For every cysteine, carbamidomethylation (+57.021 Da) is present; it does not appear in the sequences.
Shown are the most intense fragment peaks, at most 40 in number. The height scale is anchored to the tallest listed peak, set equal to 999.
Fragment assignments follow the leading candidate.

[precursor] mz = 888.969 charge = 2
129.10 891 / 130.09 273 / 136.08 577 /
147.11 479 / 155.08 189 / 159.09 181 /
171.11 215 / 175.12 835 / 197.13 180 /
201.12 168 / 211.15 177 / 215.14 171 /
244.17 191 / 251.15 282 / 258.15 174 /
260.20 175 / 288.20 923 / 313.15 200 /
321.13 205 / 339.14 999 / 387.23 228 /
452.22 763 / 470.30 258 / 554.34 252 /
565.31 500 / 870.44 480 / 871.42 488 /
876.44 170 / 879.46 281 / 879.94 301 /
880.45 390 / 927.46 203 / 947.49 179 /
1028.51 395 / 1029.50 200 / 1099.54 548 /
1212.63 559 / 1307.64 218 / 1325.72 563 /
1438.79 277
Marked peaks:
129.10	y1-H2O+
130.09	y1-NH3+
147.11	y1+
251.15	internal HL
260.20	y2+
321.13	b3-H2O+
339.14	b3+
452.22	b4+
554.34	y4+
565.31	b5+
870.44	y7+
880.45	precursor-NH3++
927.46	y8+
1028.51	y9+
1099.54	y10+
1212.63	y11+
1325.72	y12+
1438.79	y13+
Match: SNHLLLATGSNDFFLK
Estimated probability: 0.99
Share of listed intensity explained: 56%
Backbone bonds with an ion: 10 of 15
Protein match: Apoptotic protease-activating factor 1 (Apaf1, O88879)
Position in protein: 711-726
Protein's organism: Mus musculus

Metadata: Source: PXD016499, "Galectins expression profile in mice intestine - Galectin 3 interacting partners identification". The specimen is from Mus musculus. Experimental condition: strain: C57BL/6; material: jejunum enterocytes. The peptides result from digestion with trypsin. These are HCD spectra.